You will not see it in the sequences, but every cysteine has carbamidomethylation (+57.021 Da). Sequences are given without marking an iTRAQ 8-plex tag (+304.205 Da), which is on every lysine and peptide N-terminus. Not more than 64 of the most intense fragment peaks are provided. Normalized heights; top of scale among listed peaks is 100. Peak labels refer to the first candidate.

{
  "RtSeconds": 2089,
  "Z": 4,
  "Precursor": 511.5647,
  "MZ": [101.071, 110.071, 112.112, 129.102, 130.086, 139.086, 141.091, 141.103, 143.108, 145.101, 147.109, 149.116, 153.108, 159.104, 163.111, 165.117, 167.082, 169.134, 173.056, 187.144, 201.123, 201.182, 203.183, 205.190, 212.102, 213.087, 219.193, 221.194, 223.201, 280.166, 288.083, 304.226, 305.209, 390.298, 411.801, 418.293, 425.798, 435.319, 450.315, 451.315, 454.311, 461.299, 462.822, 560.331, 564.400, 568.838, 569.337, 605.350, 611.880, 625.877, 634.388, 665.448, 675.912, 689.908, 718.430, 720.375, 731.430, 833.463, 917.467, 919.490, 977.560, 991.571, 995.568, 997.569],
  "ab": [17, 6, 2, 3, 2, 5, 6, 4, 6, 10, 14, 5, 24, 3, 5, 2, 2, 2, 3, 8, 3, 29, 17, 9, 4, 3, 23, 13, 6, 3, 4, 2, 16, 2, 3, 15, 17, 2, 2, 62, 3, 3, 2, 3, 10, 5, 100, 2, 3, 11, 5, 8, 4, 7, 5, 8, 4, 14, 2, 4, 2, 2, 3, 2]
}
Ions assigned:
immonium Q	101.071
int GD	173.056
int GDD	288.083
tag ion	305.209
a1	390.298
b1	418.293
b2++	425.798
y1	451.315
b3++	454.311
b5-H2O++	560.331
y2	564.400
b5++	569.337
int KGD	605.350
b6++	625.877
y3	665.448
b7++	689.908
int KGDD	720.375
b8-H2O++	731.430
Match: LKGDDLQTIK
Chance of being right: 99%
Modified residues: only the fixed ones | Theoretical neutral mass: 2042.2504 Da | Mass error: -10.1 ppm | Bond coverage: 8 of 9 | Observed mass: 2042.230 Da

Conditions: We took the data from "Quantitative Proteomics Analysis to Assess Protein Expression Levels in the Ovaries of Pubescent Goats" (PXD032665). Organism(s): Capra hircus. Experimental condition: strain: Anhui white goat; material: ovary; itraq mix: prepubertal and pubertal ovaries. Digestion of the proteins employed trypsin. Measurements were performed with Q Exactive HF as the instrument.